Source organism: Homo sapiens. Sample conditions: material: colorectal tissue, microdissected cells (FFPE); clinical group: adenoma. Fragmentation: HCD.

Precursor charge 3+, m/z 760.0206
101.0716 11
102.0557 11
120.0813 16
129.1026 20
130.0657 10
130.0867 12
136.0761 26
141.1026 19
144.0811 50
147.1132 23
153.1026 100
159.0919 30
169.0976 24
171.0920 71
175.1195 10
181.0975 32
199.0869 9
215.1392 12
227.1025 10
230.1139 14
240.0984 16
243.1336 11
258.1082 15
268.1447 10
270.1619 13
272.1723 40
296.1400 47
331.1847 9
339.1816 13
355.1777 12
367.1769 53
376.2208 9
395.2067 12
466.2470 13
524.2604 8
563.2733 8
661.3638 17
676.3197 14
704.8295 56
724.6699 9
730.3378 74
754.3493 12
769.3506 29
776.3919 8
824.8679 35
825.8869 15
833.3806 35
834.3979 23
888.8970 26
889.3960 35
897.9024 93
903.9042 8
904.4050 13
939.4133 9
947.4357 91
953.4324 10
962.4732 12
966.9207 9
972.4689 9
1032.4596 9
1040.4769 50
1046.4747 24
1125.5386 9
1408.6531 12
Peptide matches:
1. [+42.0106]-RWVEQEGPEYWDRETQK	90%
Mods: acetylation on the N-terminus; Mass error: -2.2 ppm; Share of listed intensity explained: 48%; Cleavages seen: 13 of 16; Stretches of unproven order: P8-E9, R13-E14, T15-Q16
Peak assignments:
147.11,y1 +K
376.22,y3 +TQ
661.36,y5 +RE
331.18,y5^2+
776.39,y6 +D
962.47,y7 +W
1125.54,y8 +Y
563.27,y8^2+
676.32,y10^2+ +PE
1408.65,y11 +G
704.83,y11^2+
769.35,y12^2+ +E
833.38,y13^2+ +Q
897.90,y14^2+ +E
947.44,y15^2+ +V
1040.48,y16^2+ +W
129.10,y1-H2O
130.09,y1-NH3
824.87,y13-NH3^2+
888.90,y14-H2O^2+
889.40,y14-NH3^2+
754.35,precursor-NH3^3+
227.10,internal PE
230.11,internal TQ
240.10,internal EQ-H2O
258.11,internal EQ
101.07,imm. Q
102.06,imm. E
136.08,imm. Y
159.09,imm. W